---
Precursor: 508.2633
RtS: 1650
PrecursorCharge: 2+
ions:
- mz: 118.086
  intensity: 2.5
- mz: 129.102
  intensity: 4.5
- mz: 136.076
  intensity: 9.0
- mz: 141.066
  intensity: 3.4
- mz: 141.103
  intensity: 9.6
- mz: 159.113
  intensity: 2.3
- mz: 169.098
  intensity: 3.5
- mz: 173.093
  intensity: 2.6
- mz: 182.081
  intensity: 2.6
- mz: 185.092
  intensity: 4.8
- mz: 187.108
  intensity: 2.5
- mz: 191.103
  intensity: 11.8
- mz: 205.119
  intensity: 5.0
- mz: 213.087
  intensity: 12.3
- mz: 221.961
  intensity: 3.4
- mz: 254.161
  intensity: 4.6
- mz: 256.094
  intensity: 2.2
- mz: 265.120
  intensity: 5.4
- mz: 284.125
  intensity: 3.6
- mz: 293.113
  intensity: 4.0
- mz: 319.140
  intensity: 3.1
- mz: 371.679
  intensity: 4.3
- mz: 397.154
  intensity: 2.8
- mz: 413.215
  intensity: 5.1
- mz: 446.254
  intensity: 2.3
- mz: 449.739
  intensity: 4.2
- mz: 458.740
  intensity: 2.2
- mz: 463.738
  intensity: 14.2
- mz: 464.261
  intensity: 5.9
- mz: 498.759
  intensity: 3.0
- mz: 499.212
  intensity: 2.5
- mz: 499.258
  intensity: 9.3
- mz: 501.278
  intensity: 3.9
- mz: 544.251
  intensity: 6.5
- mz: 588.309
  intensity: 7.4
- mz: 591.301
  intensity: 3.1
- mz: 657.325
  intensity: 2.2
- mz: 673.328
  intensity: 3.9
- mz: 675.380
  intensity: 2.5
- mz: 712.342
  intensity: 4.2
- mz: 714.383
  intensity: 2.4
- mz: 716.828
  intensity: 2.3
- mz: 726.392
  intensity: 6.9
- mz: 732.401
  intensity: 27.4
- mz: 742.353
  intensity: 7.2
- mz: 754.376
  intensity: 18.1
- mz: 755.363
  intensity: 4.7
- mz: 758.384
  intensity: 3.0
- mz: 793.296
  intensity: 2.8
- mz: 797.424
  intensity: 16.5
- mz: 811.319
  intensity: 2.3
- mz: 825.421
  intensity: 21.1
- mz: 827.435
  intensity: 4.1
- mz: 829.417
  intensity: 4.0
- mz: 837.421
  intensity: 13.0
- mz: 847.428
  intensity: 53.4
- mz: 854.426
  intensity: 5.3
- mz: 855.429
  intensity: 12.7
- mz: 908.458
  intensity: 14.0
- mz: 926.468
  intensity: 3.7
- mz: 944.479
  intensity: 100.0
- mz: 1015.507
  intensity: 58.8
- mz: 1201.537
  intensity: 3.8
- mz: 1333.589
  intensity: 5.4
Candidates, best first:
* APDGTRNLTA	99%
PTMs: none
Molecular formula: C41H70N14O16
Bonds covered: 7 of 9
Source protein: Exportin-4 (XPO4, Q9C0E2)
Protein positions: 443-452
Matched peaks:
ion	m/z
y2	191.103
y6	675.380
y7	732.401
y8	847.428
y9	944.479
b2	169.098
b3	284.125
b7	712.342
b8	825.421
b8^2	413.215
b9	926.468
b9^2	463.738
y2-18	173.093
y8-18	829.417
b9-18	908.458
a2	141.103
a8	797.424
p-18^2	499.258
int PD-28	185.092
int PD	213.087

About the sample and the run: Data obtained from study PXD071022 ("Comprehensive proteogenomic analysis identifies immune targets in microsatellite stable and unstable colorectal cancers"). Species: Homo sapiens. Experimental condition: material: primary tumor tissue (large intestine); clinical group: mucinous adenocarcinoma; extract: HLA class I peptides (W6/32 immunoprecipitation). These are peptides measured without any protease digest. Run on Orbitrap Ascend.